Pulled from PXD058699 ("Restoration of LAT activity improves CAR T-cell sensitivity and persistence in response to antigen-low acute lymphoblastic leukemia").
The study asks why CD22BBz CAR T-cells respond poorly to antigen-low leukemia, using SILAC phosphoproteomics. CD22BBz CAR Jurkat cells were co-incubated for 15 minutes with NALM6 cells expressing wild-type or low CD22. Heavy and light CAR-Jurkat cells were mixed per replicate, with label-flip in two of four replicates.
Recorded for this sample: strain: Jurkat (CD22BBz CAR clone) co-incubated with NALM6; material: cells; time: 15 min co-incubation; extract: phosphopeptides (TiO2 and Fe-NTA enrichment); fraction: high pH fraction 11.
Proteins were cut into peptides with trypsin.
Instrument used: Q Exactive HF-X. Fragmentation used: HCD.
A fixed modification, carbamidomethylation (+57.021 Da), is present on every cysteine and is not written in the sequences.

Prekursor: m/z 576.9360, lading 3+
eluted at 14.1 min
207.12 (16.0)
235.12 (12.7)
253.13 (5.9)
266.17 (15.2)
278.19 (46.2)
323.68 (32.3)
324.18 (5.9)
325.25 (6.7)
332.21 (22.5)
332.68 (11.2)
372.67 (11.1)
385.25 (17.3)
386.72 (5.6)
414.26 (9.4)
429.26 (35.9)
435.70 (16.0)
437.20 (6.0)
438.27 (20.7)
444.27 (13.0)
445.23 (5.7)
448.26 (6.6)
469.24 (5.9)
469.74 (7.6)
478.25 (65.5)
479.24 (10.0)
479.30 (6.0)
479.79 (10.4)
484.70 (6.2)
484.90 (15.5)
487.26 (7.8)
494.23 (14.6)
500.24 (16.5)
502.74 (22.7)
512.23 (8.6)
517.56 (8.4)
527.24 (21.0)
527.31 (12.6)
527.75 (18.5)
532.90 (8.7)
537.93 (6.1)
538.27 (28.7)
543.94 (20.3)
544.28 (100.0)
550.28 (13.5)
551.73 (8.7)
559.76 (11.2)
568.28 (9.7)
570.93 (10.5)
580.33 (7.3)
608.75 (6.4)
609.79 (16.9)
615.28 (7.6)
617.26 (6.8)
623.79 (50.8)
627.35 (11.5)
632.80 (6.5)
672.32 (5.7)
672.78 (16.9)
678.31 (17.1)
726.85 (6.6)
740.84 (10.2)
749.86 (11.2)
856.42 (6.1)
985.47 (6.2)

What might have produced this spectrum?
R[+6.0201]R[+6.0201]HS[+79.9663]DENDGGQPHK[+4.0251] (almost certain, 99%)

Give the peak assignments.
266.17 = b4-H3PO4 2+; 323.68 = b5-H3PO4 2+; 325.25 = b2; 372.67 = b5 2+; 385.25 = y3; 437.20 = b6 2+; 445.23 = b7-H3PO4 2+; 502.74 = b8-H3PO4 2+; 544.28 = precursor-H3PO4 3+; 551.73 = b8 2+; 559.76 = b10-H3PO4 2+; 570.93 = precursor-H2O 3+; 608.75 = b10 2+; 623.79 = b11-H3PO4 2+; 627.35 = y6; 672.32 = b12-H3PO4 2+; 672.78 = b11 2+; 740.84 = b13-H3PO4 2+; 856.42 = y8; 985.47 = y9

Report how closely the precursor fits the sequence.
Computed m/z 576.9349, giving +1.8 ppm error.

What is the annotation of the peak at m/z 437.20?
The peak at m/z 437.20 is b6 2+: the first 6 residues (RRHSDE), charge 2+.

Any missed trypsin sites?
No, none.